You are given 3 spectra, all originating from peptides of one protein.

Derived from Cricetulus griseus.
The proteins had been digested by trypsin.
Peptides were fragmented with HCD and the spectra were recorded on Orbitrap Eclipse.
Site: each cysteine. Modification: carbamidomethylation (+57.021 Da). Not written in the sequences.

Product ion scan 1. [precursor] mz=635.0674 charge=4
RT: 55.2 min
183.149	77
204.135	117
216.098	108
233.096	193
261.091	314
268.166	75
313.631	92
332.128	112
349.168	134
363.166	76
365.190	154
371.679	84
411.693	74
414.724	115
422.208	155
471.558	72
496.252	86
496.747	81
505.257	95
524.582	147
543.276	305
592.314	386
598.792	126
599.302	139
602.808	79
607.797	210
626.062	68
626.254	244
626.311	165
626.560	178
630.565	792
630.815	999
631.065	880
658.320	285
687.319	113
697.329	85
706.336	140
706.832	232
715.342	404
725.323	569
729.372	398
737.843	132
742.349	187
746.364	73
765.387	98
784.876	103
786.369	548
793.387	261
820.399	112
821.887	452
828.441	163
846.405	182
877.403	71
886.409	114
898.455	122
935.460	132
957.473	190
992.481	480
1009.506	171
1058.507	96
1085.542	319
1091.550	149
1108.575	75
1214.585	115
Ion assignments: 204.135 [y2]; 422.208 [y4]; 592.314 [y6]; 729.372 [y7]; 365.190 [y7^2]; 828.441 [y8]; 414.724 [y8^2]; 1085.542 [y11]; 543.276 [y11^2]; 1214.585 [y12]; 607.797 [y12^2]; 658.320 [y13^2]; 715.342 [y14^2]; 793.387 [y16^2]; 898.455 [y18^2]; 599.302 [y18^3]; 765.387 [y22^3]; 742.349 [b6]; 371.679 [b6^2]; 1009.506 [b9]; 505.257 [b9^2]; 1108.575 [b10]; 598.792 [y12-18^2]; 706.336 [y14-18^2]; 706.832 [y14-17^2]; 784.876 [y16-17^2]; 626.254 [b5-17]; 313.631 [b5-17^2]; 725.323 [b6-17]; 363.166 [b6-17^2]; 411.693 [b7-17^2]; 935.460 [b8-17]; 992.481 [b9-17]; 496.252 [b9-18^2]; 496.747 [b9-17^2]; 1091.550 [b10-17]; 602.808 [b11-18^2]; 746.364 [b14-18^2]; 846.405 [b16-18^2]; 216.098 [a2]; 630.565 [p-18^4]; 630.815 [p-17^4]; 268.166 [int. PLG]; 631.065 [p-17^4+i]
Ranking:
#1 QDENRVPLGVNTEGAEVHGLSMGK, 0.99

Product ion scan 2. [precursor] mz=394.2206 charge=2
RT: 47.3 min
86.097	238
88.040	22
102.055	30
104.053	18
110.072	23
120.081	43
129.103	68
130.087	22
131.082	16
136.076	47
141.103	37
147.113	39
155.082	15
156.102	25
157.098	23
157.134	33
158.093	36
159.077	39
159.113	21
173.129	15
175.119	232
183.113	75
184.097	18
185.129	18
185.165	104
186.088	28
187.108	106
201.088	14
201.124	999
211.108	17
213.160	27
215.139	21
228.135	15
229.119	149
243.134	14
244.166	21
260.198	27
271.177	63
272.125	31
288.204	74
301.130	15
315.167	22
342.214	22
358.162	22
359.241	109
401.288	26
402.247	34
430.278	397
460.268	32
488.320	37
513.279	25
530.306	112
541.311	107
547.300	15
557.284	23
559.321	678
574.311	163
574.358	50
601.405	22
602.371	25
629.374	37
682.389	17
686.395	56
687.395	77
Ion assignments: 175.119 [y1]; 288.204 [y2]; 359.241 [y3]; 430.278 [y4]; 559.321 [y5]; 229.119 [b2]; 358.162 [b3]; 158.093 [y1-17]; 271.177 [y2-17]; 342.214 [y3-17]; 541.311 [y5-18]; 211.108 [b2-18]; 88.040 [a1]; 201.124 [a2]; 157.134 [int. AL-28]; 185.129 [int. AL]; 201.088 [int. EA]; 215.139 [int. LE-28]; 243.134 [int. LE]; 272.125 [int. EAA]; 86.097 [Imm-L/I]; 102.055 [Imm-E]
Ranking:
#1 DLEAALR, 0.99

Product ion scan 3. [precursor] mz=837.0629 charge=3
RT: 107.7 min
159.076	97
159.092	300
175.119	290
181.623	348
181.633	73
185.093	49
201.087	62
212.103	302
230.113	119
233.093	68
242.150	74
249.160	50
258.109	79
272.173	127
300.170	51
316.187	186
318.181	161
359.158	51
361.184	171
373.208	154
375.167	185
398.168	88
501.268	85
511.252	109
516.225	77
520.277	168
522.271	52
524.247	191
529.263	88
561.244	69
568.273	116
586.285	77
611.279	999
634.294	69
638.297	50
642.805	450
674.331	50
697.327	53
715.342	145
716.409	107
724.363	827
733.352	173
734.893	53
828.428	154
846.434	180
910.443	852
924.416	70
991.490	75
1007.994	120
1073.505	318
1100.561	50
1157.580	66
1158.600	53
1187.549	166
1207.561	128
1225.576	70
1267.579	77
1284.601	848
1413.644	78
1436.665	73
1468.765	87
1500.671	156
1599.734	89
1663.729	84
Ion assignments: 175.119 [y1]; 361.184 [y3]; 524.247 [y4]; 611.279 [y5]; 724.363 [y6]; 910.443 [y7]; 1073.505 [y8]; 1187.549 [y9]; 1284.601 [y10]; 642.805 [y10^2]; 1413.644 [y11]; 1500.671 [y12]; 1663.729 [y13]; 159.076 [b2]; 230.113 [b3]; 359.158 [b4]; 529.263 [b6]; 586.285 [b7]; 733.352 [b8]; 846.434 [b9]; 1225.576 [b12]; 1436.665 [b14]; 1599.734 [b15]; 1267.579 [y10-17]; 634.294 [y10-17^2]; 212.103 [b3-18]; 398.168 [b5-18]; 511.252 [b6-18]; 568.273 [b7-18]; 715.342 [b8-18]; 828.428 [b9-18]; 991.490 [b10-18]; 1207.561 [b12-18]; 501.268 [a6]; 201.087 [int. AE]; 258.109 [int. AEG]; 300.170 [int. WI]; 318.181 [int. LGF]; 375.167 [int. PNY]; 561.244 [int. PNYW]; 674.331 [int. PNYWI]; 159.092 [Imm-W]
Ranking:
#1 SAAEGLGFLYSEPNYWISYGER, 0.99

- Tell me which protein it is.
  procollagen-proline 3-dioxygenase (P3h2, A0A8C2MV81).

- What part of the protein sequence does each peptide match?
  DLEAALR (64-70), SAAEGLGFLYSEPNYWISYGER (380-401), QDENRVPLGVNTEGAEVHGLSMGK (402-425).

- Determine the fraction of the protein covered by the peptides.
  53 of its 704 residues (8%).